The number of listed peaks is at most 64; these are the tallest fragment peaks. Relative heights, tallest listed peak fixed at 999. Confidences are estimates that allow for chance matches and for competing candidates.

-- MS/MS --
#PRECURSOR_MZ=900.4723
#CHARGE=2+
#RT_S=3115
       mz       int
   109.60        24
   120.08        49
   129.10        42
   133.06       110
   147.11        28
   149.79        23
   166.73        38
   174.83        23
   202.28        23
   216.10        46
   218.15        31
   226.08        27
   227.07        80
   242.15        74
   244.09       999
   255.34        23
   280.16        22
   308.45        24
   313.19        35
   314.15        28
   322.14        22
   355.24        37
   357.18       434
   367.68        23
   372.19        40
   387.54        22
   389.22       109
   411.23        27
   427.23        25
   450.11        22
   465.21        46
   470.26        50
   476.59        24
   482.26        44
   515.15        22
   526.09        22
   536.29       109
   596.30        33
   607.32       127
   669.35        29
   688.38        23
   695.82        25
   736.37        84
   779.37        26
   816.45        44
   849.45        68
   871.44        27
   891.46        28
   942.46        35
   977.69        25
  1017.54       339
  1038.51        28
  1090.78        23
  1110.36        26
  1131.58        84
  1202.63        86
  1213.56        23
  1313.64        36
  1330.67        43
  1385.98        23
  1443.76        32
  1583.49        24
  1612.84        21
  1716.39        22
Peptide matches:
* DQIIQANPALEAFGNAK, very high, 99%
Mods: none; Elemental formula: C79H126N22O26; Calculated mass: 1798.9214 Da; Explained intensity: 75%; Cleavages seen: 13 of 16; Residues the ladder does not order: D1-Q2, P8-A9, G14-N15
Explained peaks: y1 (147.11) | y2 (218.15) | y4 (389.22) | y5 (536.29) | y6 (607.32) | y7 (736.37) | y8 (849.45) | y10 (1017.54) | y11 (1131.58) | y12 (1202.63) | y13 (1330.67) | y14 (1443.76) | b2 (244.09) | b3 (357.18) | b4 (470.26) | y1-H2O (129.10) | y4-NH3 (372.19) | b2-H2O (226.08) | b2-NH3 (227.07) | a2 (216.10) | internal QI (242.15) | internal IQA (313.19) | internal QAN (314.15) | internal QII (355.24) | internal PALE (411.23) | internal IQAN (427.23) | internal PALEA (482.26) | imm F (120.08)

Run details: The sample was obtained from Homo sapiens. Conditions of this sample: clinical group: histologically normal; time: adult; material: heart; extract: basic reversed-phase peptide fractionation; method: basic reversed-phase fractionation, LTQ Orbitrap Velos; fraction: 24. Fragmented by HCD.